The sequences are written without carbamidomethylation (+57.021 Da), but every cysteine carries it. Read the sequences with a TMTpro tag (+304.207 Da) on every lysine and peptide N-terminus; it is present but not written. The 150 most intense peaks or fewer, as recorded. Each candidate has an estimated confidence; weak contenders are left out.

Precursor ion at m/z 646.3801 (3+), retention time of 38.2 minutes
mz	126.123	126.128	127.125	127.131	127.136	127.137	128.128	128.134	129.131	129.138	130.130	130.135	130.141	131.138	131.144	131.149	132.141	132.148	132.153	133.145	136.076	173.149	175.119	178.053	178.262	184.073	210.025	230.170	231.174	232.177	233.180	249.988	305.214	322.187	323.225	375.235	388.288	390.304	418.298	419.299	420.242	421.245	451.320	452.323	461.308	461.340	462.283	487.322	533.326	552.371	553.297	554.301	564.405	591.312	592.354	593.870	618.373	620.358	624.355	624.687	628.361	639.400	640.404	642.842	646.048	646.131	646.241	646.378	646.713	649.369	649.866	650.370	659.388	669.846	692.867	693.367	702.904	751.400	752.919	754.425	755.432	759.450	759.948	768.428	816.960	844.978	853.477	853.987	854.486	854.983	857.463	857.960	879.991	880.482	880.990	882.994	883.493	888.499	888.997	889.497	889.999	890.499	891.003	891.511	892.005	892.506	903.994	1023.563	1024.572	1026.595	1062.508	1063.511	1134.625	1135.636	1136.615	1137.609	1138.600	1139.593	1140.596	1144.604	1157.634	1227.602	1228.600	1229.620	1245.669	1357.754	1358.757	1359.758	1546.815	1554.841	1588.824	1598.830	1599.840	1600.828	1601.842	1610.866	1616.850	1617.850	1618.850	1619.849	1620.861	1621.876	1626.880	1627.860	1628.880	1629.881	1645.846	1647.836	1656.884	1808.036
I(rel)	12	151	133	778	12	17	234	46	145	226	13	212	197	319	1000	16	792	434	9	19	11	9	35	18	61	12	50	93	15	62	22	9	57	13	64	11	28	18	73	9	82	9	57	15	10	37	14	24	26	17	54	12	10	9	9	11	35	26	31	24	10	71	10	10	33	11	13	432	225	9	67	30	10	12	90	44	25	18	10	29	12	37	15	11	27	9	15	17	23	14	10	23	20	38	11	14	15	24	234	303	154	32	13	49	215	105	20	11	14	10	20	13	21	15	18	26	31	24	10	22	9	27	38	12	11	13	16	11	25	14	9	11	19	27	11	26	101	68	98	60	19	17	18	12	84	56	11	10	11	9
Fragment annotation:
- 131.144: tag reporter
- 132.141: tag reporter
- 127.131: tag reporter
- 132.148: tag reporter
- 646.378: precursor+++
- 131.138: tag reporter
- 128.128: tag reporter
- 129.138: tag reporter
- 646.713: precursor+++ M+1
- 130.135: tag reporter
- 130.141: tag reporter
- 126.128: tag reporter
- 129.131: tag reporter
- 127.125: tag reporter
- 420.242: b1
- 639.400: y3
- 649.866: b6++
- 451.320: y1
- 305.214: tag ion
- 128.134: tag reporter
- 759.450: y8++
- 650.370: b6++ M+1
- 754.425: y4
- 620.358: b3
- 533.326: b2
- 702.904: y7++
- 133.145: tag reporter
- 751.400: b4
- 552.371: y2
- 127.137: tag reporter
- 131.149: tag reporter
- 452.323: y1 M+1
- 759.948: y8++ M+1
- 130.130: tag reporter
- 127.136: tag reporter
- 755.432: y4 M+1
- 126.123: tag reporter
- 593.870: y5++
- 640.404: y3 M+1
- 659.388: y6++
- 132.153: tag reporter
- 421.245: b1 M+1
- 592.354: b5++
Ranking:
- DLSMKDSTK (90%)
PTMs: only the fixed ones; Formula: C65[13C]21H148N14[15N]6O26S; Monoisotopic mass: 1936.1121 Da; Matched intensity: 63%; Bonds covered: 8 of 8; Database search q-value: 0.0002; From protein: Titin (Ttn, A2ASS6); Neutral mass: 1936.118 Da

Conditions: Organism: Mus musculus. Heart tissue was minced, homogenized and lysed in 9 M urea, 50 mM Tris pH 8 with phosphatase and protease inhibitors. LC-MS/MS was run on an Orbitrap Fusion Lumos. Experimental condition: material: heart. Cleaved with trypsin. Instrument = Orbitrap Fusion Lumos; fragmentation = HCD.